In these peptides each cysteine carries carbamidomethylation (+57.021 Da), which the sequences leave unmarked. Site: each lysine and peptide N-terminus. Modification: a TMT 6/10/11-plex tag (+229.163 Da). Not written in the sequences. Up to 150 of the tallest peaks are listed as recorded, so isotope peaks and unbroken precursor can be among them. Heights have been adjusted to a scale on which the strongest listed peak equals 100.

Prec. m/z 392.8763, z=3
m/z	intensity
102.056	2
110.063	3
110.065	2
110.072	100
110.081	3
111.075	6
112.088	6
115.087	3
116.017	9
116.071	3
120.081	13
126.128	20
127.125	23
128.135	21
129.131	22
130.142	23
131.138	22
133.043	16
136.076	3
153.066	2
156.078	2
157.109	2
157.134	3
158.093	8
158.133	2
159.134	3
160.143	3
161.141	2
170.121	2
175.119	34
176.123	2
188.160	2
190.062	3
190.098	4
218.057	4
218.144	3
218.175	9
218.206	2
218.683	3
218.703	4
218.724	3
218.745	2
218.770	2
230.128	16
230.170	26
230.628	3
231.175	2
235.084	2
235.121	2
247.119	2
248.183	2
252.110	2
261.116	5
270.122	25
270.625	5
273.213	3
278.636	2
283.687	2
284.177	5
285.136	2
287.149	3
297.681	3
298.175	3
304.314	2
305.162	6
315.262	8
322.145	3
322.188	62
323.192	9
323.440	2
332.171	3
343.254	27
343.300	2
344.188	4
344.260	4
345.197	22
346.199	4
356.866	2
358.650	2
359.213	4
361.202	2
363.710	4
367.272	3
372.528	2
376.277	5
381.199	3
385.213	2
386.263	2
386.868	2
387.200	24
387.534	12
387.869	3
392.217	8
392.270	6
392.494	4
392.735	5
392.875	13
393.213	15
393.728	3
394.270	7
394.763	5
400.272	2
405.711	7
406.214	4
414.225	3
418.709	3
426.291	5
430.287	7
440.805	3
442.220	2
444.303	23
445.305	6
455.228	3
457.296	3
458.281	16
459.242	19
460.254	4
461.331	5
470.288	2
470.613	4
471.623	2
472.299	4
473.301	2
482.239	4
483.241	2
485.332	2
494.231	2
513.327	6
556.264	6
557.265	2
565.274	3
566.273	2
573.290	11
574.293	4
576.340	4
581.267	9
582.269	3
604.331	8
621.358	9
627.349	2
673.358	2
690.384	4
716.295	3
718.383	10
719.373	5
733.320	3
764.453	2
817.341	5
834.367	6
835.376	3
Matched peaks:
| m/z | ion |
|---|---|
| 110.072 | immonium H |
| 111.075 | immonium H iso1 |
| 112.088 | immonium R-NH3 |
| 120.081 | immonium F |
| 126.128 | reporter ion |
| 127.125 | reporter ion |
| 128.135 | reporter ion |
| 129.131 | reporter ion |
| 130.142 | reporter ion |
| 131.138 | reporter ion |
| 133.043 | immonium C(cam) |
| 157.109 | y1-H2O |
| 158.093 | y1-NH3 |
| 175.119 | y1 |
| 176.123 | y1 iso1 |
| 230.128 | y3++ |
| 230.170 | tag ion |
| 230.628 | y3++ iso1 |
| 231.175 | tag ion iso1 |
| 252.110 | int(NH) |
| 278.636 | y4-NH3++ |
| 285.136 | int(HF) |
| 287.149 | y4++ |
| 305.162 | y2-NH3 |
| 315.262 | a1 |
| 322.188 | y2 |
| 323.192 | y2 iso1 |
| 343.254 | b1 |
| 344.260 | b1 iso1 |
| 358.650 | y5-NH3++ |
| 387.200 | p-NH3+++ |
| 387.534 | p-NH3+++ iso1 |
| 387.869 | p-NH3+++ iso2 |
| 392.875 | p+++ |
| 393.213 | p+++ iso1 |
| 426.291 | b2-H2O |
| 442.220 | y3-NH3 |
| 444.303 | b2 |
| 445.305 | b2 iso1 |
| 459.242 | y3 |
| 556.264 | y4-NH3 |
| 557.265 | y4-NH3 iso1 |
| 573.290 | y4 |
| 574.293 | y4 iso1 |
| 576.340 | a3 |
| 604.331 | b3 |
| 690.384 | a4 |
| 716.295 | y5-NH3 |
| 718.383 | b4 |
| 733.320 | y5 |
| 817.341 | y6-NH3 |
| 834.367 | y6 |
| 835.376 | y6 iso1 |
Top candidate: ITCNHFR
Probability: 0.99
PTMs: only the fixed ones; Molecular formula: C48[13C]4H82N15[15N]O13S; Theoretical neutral mass: 1175.6073 Da; Matched intensity: 64%; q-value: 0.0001; Source protein: Alpha-mannosidase (Man2a2, A0A0G2JWG1); Taxon: Rattus norvegicus; Neutral mass: 1175.607 Da

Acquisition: Taxon: Rattus norvegicus. The sample: material: adenohypophysis; multiplexed conditions: negative control and GnRH (gonadorelin) treated. Protease used: trypsin. Recorded with HCD fragmentation (instrument: Q Exactive HF).